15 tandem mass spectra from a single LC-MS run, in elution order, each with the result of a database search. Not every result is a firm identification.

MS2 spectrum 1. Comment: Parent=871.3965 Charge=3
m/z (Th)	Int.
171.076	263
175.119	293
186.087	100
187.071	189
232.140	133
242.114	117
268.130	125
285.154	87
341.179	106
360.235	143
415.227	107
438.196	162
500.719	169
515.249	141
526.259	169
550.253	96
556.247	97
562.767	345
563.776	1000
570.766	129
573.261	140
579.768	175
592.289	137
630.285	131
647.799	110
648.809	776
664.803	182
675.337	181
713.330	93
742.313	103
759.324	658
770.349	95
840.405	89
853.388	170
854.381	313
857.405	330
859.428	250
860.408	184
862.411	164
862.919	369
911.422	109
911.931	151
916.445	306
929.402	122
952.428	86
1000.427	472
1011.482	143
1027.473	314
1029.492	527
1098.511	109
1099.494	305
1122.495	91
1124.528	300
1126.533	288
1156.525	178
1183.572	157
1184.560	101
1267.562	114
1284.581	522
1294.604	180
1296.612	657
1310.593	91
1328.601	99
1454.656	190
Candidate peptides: no reliable match

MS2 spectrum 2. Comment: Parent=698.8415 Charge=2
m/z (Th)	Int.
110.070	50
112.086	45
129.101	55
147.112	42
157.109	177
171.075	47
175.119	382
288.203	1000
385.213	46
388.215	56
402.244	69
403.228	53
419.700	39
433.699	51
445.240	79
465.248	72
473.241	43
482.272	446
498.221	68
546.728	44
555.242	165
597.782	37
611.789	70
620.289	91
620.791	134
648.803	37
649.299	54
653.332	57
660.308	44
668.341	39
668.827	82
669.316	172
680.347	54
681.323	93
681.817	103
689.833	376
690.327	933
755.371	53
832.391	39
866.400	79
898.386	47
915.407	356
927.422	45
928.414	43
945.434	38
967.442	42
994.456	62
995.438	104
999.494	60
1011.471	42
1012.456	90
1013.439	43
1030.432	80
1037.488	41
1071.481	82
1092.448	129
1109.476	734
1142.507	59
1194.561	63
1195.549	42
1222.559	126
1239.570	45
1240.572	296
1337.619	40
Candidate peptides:
1. RPIDC[Carbamidomethyl]SHQN[Deamidated]LR: 0.95
Elemental formula: C56H93N21O19S | Precursor mass error: +0.5 ppm | Explained intensity: 73%
Identified fragments:
288.20 → y2+
690.33 → precursor-NH3++
1109.48 → b9+
482.27 → b4+
175.12 → y1+
689.83 → precursor-H2O++
915.41 → y7+
1240.57 → y10+
157.11 → y1-H2O+
555.24 → b9++
620.79 → y10++
1092.45 → b9-NH3+
1222.56 → b10+
1030.43 → y8+
866.40 → b7+
465.25 → b4-NH3+
611.79 → b10++
1194.56 → a10+
994.46 → b8+
755.37 → y6+
403.23 → y3+
433.70 → b7++
110.07 → H immonium
898.39 → y7-NH3+
112.09 → R-NH3 immonium
546.73 → b9-NH3++
668.34 → y5+

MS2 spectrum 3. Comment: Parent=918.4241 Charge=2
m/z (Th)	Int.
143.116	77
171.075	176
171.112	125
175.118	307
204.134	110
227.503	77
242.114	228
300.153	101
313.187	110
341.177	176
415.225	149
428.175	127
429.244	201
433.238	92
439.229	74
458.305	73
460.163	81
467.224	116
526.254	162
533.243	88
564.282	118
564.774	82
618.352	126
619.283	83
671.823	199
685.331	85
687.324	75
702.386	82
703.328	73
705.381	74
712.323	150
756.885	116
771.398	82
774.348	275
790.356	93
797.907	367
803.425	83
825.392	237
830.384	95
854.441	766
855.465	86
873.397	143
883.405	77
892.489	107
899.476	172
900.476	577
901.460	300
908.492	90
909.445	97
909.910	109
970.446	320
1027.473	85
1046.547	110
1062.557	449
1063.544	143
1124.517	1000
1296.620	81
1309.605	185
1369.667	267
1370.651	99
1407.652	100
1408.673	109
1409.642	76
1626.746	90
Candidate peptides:
1. GEP[Oxidation]GAVGQPGPP[Oxidation]GPSGEEGK: 0.40
Identified fragments:
1124.52 → y12+
970.45 → y10+
825.39 → y18++
242.11 → int. P[Oxidation]GA
1309.61 → y14+
712.32 → b8+
873.40 → y9+
428.18 → b5+
204.13 → y2+
1408.67 → y15+
909.91 → precursor-NH3++
1027.47 → y11+
703.33 → y7+

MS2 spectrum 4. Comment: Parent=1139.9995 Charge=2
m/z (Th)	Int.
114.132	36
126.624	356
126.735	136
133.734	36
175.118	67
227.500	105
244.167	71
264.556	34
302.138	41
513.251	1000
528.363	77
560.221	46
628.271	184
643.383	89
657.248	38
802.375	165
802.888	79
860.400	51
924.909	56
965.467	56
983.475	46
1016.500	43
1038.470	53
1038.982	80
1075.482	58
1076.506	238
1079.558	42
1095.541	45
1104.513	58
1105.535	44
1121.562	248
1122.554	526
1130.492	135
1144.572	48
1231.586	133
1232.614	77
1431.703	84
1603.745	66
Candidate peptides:
1. SDVEEDGDTVSQEEDDRKPK at M+1: 0.99
Elemental formula: C90H144N26O43 | Explained intensity: 23%
Identified fragments:
802.38 → y14++
1130.49 → precursor-H2O++
1231.59 → y10+
643.38 → y5+
1431.70 → y12+
528.36 → y4+
244.17 → y2+
1603.75 → y14+
1038.47 → y18++
1144.57 → y9+
560.22 → b5+
1016.50 → y8+
302.14 → b3+
657.25 → b6-H2O+

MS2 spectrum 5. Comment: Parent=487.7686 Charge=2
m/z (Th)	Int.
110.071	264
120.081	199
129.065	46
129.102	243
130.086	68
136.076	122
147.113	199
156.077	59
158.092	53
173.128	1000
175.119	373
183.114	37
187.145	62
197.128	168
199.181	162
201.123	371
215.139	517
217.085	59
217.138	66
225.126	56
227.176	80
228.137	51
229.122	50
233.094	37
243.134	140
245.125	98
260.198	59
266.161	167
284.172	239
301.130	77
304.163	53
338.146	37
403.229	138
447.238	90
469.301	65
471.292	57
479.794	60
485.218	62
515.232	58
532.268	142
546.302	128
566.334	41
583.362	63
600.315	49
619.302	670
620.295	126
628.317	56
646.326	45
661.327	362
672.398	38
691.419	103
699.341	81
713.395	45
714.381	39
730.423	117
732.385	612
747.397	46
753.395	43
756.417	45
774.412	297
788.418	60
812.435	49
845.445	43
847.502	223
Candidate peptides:
1. SLIDVYHK: 0.99
Elemental formula: C45H71N11O13 | Precursor mass error: -0.7 ppm | Explained intensity: 39%
Identified fragments:
173.13 → a2+
201.12 → b2+
661.33 → y5+
774.41 → y6+
110.07 → H immonium
129.10 → y1-H2O+
284.17 → y2+
147.11 → y1+
266.16 → y2-H2O+
546.30 → y4+
136.08 → Y immonium
447.24 → y3+
130.09 → y1-NH3+
183.11 → b2-H2O+

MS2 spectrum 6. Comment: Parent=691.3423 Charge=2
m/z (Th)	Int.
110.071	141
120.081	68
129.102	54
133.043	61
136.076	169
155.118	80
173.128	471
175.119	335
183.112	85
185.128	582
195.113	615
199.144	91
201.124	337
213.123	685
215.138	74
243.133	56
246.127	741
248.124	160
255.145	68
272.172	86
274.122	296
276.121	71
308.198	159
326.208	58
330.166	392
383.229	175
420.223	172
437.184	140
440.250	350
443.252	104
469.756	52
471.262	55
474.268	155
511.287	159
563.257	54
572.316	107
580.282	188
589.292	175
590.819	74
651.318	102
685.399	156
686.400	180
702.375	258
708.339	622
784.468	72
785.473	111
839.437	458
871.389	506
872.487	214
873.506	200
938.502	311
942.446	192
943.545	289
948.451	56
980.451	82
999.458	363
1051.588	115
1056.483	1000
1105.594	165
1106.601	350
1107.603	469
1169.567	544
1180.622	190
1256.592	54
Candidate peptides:
1. [Delta:H(2)C(2)]-VSLGGAYGAGGFGSR: 0.90
Precursor mass error: -6.2 ppm | Explained intensity: 49%
Identified fragments:
1056.48 → y12+
213.12 → b2+
708.34 → y8+
195.11 → b2-H2O+
185.13 → a2+
1169.57 → y13+
173.13 → int. SL-CO
999.46 → y11+
440.25 → b5+
201.12 → int. SL
175.12 → y1+
942.45 → y10+
580.28 → y6+
383.23 → b4+
136.08 → Y immonium
308.20 → b3-H2O+
511.29 → b6+
651.32 → y7+
183.11 → int. SL-H2O
120.08 → F immonium
326.21 → b3+
563.26 → y6-NH3+
1256.59 → y14+

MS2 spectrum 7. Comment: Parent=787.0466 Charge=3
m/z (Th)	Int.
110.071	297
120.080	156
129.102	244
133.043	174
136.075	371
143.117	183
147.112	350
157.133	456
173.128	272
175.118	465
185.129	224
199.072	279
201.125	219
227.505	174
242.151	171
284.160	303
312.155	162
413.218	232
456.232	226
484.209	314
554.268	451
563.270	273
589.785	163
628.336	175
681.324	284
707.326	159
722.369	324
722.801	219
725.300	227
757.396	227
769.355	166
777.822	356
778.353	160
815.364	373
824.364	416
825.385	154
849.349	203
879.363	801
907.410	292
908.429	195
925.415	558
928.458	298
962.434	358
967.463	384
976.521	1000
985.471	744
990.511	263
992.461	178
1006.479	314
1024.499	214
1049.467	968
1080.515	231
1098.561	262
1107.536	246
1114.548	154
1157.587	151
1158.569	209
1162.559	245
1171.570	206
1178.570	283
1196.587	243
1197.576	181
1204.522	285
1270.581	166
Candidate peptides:
1. ALC[Carbamidomethyl]NHEVTVTAIGIGDM[Oxidation]FHEK at M+1: 0.99
Elemental formula: C101H160N28O33S2 | Explained intensity: 55%
Identified fragments:
1049.47 → y9+
879.36 → y7+
985.47 → y9-CH4SO+
925.42 → b8+
157.13 → a2+
554.27 → b10-H2O++
824.36 → b7+
815.36 → y7-CH4SO+
147.11 → y1+
1006.48 → b9-H2O+
928.46 → y8-CH4SO+
110.07 → H immonium
907.41 → b8-H2O+
1178.57 → b11-H2O+
563.27 → b10++
173.13 → int. VT-CO
1098.56 → y10-CH4SO+
1107.54 → b10-H2O+
1162.56 → y10+
129.10 → y1-H2O+
1196.59 → b11+
413.22 → y3+
725.30 → b6+
185.13 → b2+
201.13 → int. VT
1024.50 → b9+
992.46 → y8+
133.04 → C(cam) immonium
242.15 → int. AIG
589.79 → b11-H2O++
707.33 → y5+
120.08 → F immonium

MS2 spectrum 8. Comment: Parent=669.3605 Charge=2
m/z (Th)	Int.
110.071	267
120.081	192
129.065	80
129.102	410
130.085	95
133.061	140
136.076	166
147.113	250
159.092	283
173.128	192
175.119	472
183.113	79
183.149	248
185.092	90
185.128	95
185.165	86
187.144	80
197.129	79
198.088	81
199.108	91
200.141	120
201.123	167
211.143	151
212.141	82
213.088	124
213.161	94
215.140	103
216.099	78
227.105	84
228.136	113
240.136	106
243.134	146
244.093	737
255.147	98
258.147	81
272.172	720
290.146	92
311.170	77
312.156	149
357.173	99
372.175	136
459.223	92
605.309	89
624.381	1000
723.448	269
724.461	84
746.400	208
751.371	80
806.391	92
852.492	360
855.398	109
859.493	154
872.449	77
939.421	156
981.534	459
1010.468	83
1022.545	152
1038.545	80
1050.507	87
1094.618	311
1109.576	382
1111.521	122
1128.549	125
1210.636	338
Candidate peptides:
1. NQ[Deamidated]LEEVPAALPR: 0.50
2. N[Deamidated]QLEEVPAALPR: 0.50
Identified fragments (top candidate):
624.38 → y6+
244.09 → b2+
272.17 → y2+
175.12 → y1+
981.53 → y9+
852.49 → y8+
1094.62 → y10+
723.45 → y7+
372.18 → int. Q[Deamidated]LE
357.17 → b3+
255.15 → y2-NH3+
216.10 → a2+

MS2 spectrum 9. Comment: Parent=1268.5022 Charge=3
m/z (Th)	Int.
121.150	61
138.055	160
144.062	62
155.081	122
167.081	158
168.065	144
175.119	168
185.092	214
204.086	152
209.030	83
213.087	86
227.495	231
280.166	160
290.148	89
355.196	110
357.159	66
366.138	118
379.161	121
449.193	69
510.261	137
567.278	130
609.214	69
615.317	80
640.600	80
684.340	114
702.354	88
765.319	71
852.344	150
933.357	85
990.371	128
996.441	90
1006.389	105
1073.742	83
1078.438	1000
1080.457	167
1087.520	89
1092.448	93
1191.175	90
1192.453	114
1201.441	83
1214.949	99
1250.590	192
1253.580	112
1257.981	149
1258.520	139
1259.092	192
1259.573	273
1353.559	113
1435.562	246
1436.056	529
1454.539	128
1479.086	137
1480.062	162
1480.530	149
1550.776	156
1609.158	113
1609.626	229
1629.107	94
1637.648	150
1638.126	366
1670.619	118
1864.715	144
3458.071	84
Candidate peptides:
1. ETPSLGPYSPC[Carbamidomethyl]VLC[Carbamidomethyl]TC[Carbamidomethyl]N[Deamidated]GHSETC[Carbamidomethyl]DPESGVC[Carbamidomethyl]NC[Carbamidomethyl]R at M+2: 0.90
Elemental formula: C150H233N45O59S6 | Explained intensity: 40%
Identified fragments:
1078.44 → y9+
1436.06 → y24++ iso1
1435.56 → y24++
175.12 → y1+
852.34 → y7+
1637.65 → y28++
1864.72 → y16+
510.26 → b5-H2O+
567.28 → b6-H2O+
1454.54 → y12+
990.37 → y17++
1670.62 → y14+
1353.56 → b24-H2O++
355.20 → int. PSLG
1629.11 → y28-NH3++
213.09 → b2-H2O+
615.32 → int. PSLGPY
765.32 → y6+
609.21 → y4+
449.19 → y3+
357.16 → int. PC[Carbamidomethyl]V

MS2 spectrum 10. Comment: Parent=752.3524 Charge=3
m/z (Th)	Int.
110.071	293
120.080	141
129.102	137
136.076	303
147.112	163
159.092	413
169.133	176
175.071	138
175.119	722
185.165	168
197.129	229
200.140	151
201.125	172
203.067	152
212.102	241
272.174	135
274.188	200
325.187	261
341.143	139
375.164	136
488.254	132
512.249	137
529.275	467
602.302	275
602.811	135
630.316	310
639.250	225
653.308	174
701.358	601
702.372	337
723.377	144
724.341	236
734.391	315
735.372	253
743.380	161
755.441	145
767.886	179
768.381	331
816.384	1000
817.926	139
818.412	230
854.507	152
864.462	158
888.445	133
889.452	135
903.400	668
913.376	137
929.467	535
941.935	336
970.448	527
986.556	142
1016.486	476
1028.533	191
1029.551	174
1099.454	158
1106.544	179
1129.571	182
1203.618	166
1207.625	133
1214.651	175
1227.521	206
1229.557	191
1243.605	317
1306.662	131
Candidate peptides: unidentified

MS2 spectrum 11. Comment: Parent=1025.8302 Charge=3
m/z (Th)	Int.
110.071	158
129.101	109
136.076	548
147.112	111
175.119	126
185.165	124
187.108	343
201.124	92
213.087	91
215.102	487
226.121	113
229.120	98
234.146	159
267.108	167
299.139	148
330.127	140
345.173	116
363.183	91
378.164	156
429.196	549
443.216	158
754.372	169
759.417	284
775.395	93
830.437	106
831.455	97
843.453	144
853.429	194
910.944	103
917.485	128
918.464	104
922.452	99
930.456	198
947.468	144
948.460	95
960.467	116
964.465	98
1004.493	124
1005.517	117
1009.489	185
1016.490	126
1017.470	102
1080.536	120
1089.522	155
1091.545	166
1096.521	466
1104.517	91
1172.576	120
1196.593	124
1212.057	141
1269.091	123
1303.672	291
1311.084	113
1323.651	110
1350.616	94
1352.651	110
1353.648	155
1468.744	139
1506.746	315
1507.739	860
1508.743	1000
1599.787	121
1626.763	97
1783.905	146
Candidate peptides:
1. VITNQYNNPAGLYSSENISSFNNALESK at M+1: 0.90
Elemental formula: C133H204N36O48 | Explained intensity: 21%
Identified fragments:
136.08 → Y immonium
1096.52 → y10+
1009.49 → y9+
234.15 → y2+
947.47 → b8+
185.17 → a2+
1172.58 → b11+
345.17 → y3-H2O+
147.11 → y1+
1323.65 → y12+
129.10 → y1-H2O+
922.45 → y8+
1626.76 → y15+
775.40 → y7+
363.18 → y3+

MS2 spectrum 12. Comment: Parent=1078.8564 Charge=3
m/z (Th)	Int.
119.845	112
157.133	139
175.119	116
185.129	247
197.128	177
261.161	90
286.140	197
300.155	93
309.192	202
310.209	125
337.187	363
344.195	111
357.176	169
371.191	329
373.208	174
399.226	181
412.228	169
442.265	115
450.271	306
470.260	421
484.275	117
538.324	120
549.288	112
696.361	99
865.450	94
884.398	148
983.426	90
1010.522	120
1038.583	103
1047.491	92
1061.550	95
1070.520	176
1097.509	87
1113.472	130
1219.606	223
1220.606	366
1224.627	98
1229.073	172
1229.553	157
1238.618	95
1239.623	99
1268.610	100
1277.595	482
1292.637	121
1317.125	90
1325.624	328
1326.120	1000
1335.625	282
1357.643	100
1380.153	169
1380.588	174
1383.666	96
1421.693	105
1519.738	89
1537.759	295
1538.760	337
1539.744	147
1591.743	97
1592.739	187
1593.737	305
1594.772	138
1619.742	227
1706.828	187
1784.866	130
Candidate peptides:
1. AIVDALPPPC[Carbamidomethyl]ESAC[Carbamidomethyl]TIPTDVDKWFHHQK at M+2: 0.90
Elemental formula: C144H218N38O43S2 | Explained intensity: 35%
Identified fragments:
1326.12 → y22++ iso1
470.26 → b5+
1538.76 → y12+ iso1
1325.62 → y22++
1537.76 → y12+
185.13 → b2+
286.14 → int. VDA
399.23 → b4+
412.23 → y3+
157.13 → a2+
1010.52 → y7+
442.27 → a5+
549.29 → y4+
696.36 → y5+
1224.63 → y9+
300.16 → int. DAL
1317.13 → y22-NH3++
1519.74 → y12-H2O+

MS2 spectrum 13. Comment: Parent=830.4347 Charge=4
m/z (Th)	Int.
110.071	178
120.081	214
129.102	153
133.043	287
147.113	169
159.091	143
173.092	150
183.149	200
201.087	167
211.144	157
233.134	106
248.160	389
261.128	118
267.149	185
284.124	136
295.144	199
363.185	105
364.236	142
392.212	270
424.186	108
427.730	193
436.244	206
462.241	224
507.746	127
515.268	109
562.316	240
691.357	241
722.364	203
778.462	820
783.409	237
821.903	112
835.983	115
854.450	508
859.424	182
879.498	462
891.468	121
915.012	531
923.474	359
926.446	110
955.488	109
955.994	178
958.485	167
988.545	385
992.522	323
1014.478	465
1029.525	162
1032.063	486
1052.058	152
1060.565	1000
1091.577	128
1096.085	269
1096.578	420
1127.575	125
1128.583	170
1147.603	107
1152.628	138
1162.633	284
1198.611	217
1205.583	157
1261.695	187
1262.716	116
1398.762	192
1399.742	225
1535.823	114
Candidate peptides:
1. IIHFSANAC[Carbamidomethyl]LAPIC[Carbamidomethyl]TLHHVAVTTVEGIGSTK at M+1: 0.99
Elemental formula: C146H237N41O43S2 | Explained intensity: 57%
Identified fragments:
1060.57 → y20++
854.45 → b8+
1014.48 → b9+
1096.58 → y21++ iso1
248.16 → y2+
992.52 → y10+
133.04 → C(cam) immonium
1162.63 → y12+
392.21 → y4+
1096.09 → y21++
691.36 → y7+
562.32 → y6+
783.41 → b7+
1198.61 → b11+
120.08 → F immonium
722.36 → int. PIC[Carbamidomethyl]TLH
183.15 → int. PI-CO
427.73 → b8++
1398.76 → y14+
1261.70 → y13+
955.99 → y18++ iso1
110.07 → H immonium
1128.58 → b10+ iso1
147.11 → y1+
211.14 → int. PI
129.10 → y1-H2O+
1052.06 → y20-NH3++
364.24 → b3+
1152.63 → y22++
1091.58 → y11+
507.75 → b9++
1127.58 → b10+
891.47 → y9+
1535.82 → y15+
955.49 → y18++

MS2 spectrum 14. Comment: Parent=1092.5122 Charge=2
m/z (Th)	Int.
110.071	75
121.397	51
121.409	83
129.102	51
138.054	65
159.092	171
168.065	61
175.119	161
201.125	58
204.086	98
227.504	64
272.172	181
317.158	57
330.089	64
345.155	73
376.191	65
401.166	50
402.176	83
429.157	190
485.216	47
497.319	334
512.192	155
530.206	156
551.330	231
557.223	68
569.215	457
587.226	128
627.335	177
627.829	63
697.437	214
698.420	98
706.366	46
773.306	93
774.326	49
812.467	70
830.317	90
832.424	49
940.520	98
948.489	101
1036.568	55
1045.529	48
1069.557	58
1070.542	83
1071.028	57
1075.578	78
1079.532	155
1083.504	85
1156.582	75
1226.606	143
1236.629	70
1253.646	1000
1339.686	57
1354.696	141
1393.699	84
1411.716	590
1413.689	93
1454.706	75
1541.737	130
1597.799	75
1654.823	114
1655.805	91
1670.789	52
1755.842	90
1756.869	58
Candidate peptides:
1. C[Pyro-carbamidomethyl]WVTGWGTPSEQDSLPKPR: 0.75
Identified fragments:
1253.65 → y11+
1411.72 → y13+
569.22 → b5-H2O+
497.32 → y4+
697.44 → y6+
429.16 → b3+
272.17 → y2+
627.34 → y11++
159.09 → W immonium
175.12 → y1+
530.21 → b4+
512.19 → b4-H2O+
1354.70 → y12+
587.23 → b5+
1654.82 → y15+
940.52 → y8+
773.31 → b6+
830.32 → b7+
1755.84 → y16+
1083.50 → precursor-H2O++
1393.70 → y13-H2O+
402.18 → int. TGWG
1597.80 → y14+
1156.58 → y10+
345.16 → int. TGW
812.47 → y7+
1236.63 → y11-NH3+
557.22 → int. PSEQD
330.09 → b2+
1069.56 → y9+
201.13 → int. VT
401.17 → a3+
706.37 → y13++

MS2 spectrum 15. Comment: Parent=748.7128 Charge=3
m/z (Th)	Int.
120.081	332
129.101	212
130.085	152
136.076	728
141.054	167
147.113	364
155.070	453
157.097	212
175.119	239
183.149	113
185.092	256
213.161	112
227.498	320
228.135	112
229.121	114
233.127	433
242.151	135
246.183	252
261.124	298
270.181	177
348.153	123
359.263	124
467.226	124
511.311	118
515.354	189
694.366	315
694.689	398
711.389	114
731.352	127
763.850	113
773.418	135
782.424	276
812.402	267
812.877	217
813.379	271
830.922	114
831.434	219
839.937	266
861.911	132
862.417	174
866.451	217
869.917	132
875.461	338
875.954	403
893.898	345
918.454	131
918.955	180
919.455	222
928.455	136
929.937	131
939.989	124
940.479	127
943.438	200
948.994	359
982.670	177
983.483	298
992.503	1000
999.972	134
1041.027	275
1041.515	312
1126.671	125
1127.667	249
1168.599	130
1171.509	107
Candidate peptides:
1. YPSFADAASQADGLALIGVLVK plus a calcium ion in place of two protons (+37.947 Da), site not determined: 0.90
Identified fragments:
992.50 → y20++
136.08 → Y immonium
233.13 → a2+
147.11 → y1+
948.99 → y19++
875.46 → y18++
120.08 → F immonium
261.12 → b2+
983.48 → y20-H2O++
782.42 → y16++
1041.03 → y21++
839.94 → y17++
185.09 → int. PS
246.18 → y2+
831.43 → y17-NH3++
866.45 → y18-H2O++
157.10 → int. GV
129.10 → y1-H2O+
515.35 → y5+
270.18 → int. IGV
982.67 → y10+
130.09 → y1-NH3+
773.42 → y16-H2O++
242.15 → int. GLA
940.48 → y19-NH3++
359.26 → y3+
939.99 → y19-H2O++
348.15 → b3+
830.92 → y17-H2O++
711.39 → y14++
213.16 → int. VL

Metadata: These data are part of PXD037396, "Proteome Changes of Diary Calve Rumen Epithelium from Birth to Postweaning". The origin of the sample is Bos taurus. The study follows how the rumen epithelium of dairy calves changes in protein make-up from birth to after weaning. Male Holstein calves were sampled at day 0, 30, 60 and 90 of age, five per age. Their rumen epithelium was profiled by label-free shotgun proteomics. Sample details: strain: Holstein; material: rumen epithelium. The proteins were cleaved with trypsin. How were the spectra acquired? On Q Exactive HF, using HCD.